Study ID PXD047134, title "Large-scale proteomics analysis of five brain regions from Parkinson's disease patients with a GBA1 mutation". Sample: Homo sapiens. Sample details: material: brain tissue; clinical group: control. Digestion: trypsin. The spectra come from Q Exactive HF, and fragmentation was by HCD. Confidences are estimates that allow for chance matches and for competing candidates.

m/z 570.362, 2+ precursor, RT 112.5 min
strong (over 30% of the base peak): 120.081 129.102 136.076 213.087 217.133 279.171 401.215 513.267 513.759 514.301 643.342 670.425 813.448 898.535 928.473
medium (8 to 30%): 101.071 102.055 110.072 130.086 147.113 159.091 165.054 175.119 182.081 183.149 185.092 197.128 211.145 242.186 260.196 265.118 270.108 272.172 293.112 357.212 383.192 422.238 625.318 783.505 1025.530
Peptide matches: {"LKDIVSLVPR": 0.90}
PTMs: none
Theoretical neutral mass: 1138.7074 Da
Share of listed intensity explained: 14%
Backbone bonds with an ion: 5 of 9
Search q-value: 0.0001
Source protein: Fatty acid CoA ligase Acsl3 (ACSL3, O95573)
Assigned peaks: 175.119 = y1+ | 272.172 = y2+ | 670.425 = y6+ | 783.505 = y7+ | 898.535 = y8+ | 242.186 = b2+ | 357.212 = b3+